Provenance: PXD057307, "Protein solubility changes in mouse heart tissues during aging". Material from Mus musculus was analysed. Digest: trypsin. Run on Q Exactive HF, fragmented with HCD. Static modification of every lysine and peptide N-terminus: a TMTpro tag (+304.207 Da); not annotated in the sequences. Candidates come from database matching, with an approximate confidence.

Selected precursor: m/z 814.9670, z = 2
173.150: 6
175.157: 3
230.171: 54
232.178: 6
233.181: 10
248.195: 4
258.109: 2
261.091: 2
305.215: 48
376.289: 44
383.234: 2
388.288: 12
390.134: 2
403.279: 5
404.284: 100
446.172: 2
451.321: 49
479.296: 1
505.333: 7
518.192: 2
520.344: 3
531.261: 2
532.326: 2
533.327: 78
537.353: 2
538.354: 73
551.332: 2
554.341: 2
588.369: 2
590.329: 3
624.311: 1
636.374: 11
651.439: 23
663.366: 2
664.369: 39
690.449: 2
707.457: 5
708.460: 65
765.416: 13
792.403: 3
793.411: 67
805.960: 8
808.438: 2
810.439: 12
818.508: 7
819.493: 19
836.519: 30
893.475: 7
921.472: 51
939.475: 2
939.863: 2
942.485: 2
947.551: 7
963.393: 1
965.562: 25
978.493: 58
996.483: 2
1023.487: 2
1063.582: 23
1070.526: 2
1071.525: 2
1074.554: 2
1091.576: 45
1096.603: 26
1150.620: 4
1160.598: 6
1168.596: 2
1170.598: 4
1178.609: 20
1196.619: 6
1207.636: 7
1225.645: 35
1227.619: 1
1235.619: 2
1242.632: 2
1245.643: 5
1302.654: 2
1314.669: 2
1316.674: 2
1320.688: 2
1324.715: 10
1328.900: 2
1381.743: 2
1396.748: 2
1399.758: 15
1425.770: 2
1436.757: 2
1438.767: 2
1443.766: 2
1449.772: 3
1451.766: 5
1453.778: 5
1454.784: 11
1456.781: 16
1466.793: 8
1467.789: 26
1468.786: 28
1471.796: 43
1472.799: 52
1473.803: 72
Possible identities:
1. VEMEQGLSK, confident
Chemical formula: C58[13C]14H123N13[15N]4O22S; Precursor error: +5.8 ppm; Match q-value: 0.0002; Protein: Hexokinase-2 (Hk2, O08528); Species: Mus musculus; Precursor neutral mass: 1627.919 Da
Ions assigned: y1 at 451.321, y2 at 538.354, y3 at 651.439, y4 at 708.460, y5 at 836.519, y6 at 965.562, y7 at 1096.603, y8 at 1225.645, b1 at 404.284, b2 at 533.327, b3 at 664.369, b4 at 793.411, b5 at 921.472, b6 at 978.493, b7 at 1091.576, b8 at 1178.609, y2-H2O at 520.344, y4-H2O at 690.449, y5-H2O at 818.508, y5-NH3 at 819.493, y6-H2O at 947.551, y8-H2O at 1207.636, b7-NH3 at 1074.554, b8-H2O at 1160.598, a1 at 376.289, a2 at 505.333, a3 at 636.374, a4 at 765.416, a5 at 893.475, a7 at 1063.582, a8 at 1150.620, precursor-H2O^2 at 805.960, int. EQ at 258.109, int. EM at 261.091, int. EME at 390.134, int. MEQG at 446.172, int. EMEQ at 518.192, whole tag at 305.215